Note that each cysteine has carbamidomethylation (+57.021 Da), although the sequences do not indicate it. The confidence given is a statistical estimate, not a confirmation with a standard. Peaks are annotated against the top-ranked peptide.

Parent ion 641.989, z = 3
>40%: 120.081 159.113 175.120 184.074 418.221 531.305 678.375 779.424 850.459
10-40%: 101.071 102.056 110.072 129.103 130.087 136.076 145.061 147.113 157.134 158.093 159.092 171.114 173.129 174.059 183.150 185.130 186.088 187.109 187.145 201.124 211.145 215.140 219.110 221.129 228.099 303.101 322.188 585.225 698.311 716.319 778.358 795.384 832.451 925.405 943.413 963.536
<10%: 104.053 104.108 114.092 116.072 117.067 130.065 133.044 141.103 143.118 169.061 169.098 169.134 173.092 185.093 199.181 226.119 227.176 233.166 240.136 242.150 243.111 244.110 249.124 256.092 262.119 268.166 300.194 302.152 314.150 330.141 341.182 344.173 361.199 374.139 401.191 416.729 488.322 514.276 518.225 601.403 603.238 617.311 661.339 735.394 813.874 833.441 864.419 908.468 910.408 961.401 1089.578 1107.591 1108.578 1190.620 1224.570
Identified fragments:
175.120 → y(1) +R
361.199 → y(2) +W
418.221 → y(3) +G
531.305 → y(4) +L
678.375 → y(5) +F
779.424 → y(6) +T
850.459 → y(7) +A
963.536 → y(8) +I
1107.591 → y(10) +GS
145.061 → b(2) +SG
330.141 → b(4) +GQ
603.238 → b(7) +GDT
716.319 → b(8) +L
158.093 → y(1)-NH3
344.173 → y(2)-NH3
401.191 → y(3)-NH3
514.276 → y(4)-NH3
832.451 → y(7)-H2O
833.441 → y(7)-NH3
416.729 → y(7)-H2O++
1089.578 → y(10)-H2O
184.074 → b(3)-H2O
585.225 → b(7)-H2O
698.311 → b(8)-H2O
943.413 → b(11)-H2O
117.067 → a(2)
143.118 → internal LG-CO
157.134 → internal IA-CO
171.114 → internal LG
173.092 → internal AT
173.129 → internal SI-CO
185.130 → internal IA
186.088 → internal GQ
187.145 → internal TL-CO
201.124 → internal SI
215.140 → internal TL
221.129 → internal TF-CO
243.111 → internal GGQ
244.110 → internal GW
249.124 → internal TF
101.071 → Q immonium
120.081 → F immonium
159.092 → W immonium
Putative peptide: SGGQGDTLTGSIATFLGWR
Probability correct: 99%
Molecular formula: C84H130N24O28 | Cleavages seen: 13 of 18 | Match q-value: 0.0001 | Source protein: ATP-dependent (S)-NAD(P)H-hydrate dehydratase (NCU02513, Q7SHU9) | Location: 265-283 | Organism: Neurospora crassa | Precursor neutral mass: 1922.945 Da

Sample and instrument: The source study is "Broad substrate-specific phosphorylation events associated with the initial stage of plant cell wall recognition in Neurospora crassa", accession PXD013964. Species: Neurospora crassa. The sample: strain: FGSC 2489; genotype: wild type; medium: Vogel's salts, pre-grown on 2% sucrose; treatment: D-xylose; dose: 2 mM; time: 2 minute. The sample was digested using trypsin. Data were collected on Q Exactive.